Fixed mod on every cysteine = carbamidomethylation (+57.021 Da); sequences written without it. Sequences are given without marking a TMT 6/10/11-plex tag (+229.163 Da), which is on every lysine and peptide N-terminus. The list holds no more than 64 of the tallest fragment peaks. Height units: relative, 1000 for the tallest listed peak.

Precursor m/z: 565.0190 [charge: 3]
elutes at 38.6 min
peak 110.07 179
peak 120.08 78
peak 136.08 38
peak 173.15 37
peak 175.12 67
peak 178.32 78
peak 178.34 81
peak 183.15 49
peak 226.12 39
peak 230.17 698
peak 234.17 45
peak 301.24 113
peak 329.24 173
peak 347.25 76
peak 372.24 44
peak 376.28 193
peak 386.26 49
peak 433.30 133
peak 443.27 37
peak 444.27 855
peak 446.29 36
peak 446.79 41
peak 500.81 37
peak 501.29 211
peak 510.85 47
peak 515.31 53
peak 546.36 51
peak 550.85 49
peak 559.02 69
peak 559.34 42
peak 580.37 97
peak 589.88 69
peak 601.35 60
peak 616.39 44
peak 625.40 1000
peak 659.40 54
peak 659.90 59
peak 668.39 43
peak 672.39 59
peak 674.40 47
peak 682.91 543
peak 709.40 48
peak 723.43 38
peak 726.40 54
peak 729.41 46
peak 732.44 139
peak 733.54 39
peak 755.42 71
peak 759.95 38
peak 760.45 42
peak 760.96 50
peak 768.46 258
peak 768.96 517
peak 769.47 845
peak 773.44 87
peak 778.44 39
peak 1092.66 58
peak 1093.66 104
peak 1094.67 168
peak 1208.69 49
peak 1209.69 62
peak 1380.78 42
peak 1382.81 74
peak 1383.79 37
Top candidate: VN(+0.98)ASASSLKK
Conf.: 99%
Modifications: deamidation on N2 | Calculated mass: 1692.0390 Da | Cleavages seen: 7 of 9 | Measured neutral mass: 1692.035 Da | Order taken from the database: S6-L8
Ion assignments: {"tag ion": 230.17, "a1": 301.24, "b1": 329.24, "y1": 376.28, "b2": 444.27, "y5++": 510.85, "b3": 515.31, "y6++": 546.36, "p-H2O+++": 559.02, "p-NH3+++": 559.34, "y7++": 589.88, "y8-H2O++": 616.39, "y8++": 625.40, "b9++": 659.40, "b9++ M+1": 659.90, "y9-NH3++": 674.40, "y9++": 682.91, "y2": 733.54}

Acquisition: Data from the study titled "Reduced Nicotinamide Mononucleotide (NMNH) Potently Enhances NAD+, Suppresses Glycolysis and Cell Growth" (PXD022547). Material from Homo sapiens was analysed. The study tests whether reduced nicotinamide mononucleotide (NMNH) raises NAD+ and NADH more strongly than NMN and how it affects glycolysis, the TCA cycle and cell growth. Proteomics of human cultured cells treated with NMNH or control used TMT sixplex labelling, so each run holds a mix of conditions, apparently split into HPLC fractions. Sample details: material: cultured cells. Digest: trypsin. Spectra were acquired by HCD fragmentation; the instrument was Orbitrap Fusion Lumos.